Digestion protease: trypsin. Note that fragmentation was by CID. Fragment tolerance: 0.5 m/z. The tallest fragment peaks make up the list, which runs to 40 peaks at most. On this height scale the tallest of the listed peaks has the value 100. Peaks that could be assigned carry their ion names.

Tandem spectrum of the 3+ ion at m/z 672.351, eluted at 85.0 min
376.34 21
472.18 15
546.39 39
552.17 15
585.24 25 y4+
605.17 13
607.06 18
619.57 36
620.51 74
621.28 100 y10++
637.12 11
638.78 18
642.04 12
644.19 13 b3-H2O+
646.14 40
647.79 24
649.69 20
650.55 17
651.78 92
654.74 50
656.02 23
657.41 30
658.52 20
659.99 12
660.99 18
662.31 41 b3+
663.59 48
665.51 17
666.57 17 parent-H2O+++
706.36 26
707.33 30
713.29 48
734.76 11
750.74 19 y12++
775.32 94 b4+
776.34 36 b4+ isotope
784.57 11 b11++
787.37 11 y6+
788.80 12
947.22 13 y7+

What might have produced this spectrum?
  [TMT6plex]-VWFLPPVC[Carbamidomethyl]MAHC[Carbamidomethyl]IR | very high

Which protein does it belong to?
Constitutive coactivator of PPAR-gamma-like protein 1 (FAM120A, Q6A0A9), residues 136 to 149.

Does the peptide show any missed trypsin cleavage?
No.

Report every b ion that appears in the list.
b3, b4 and b11.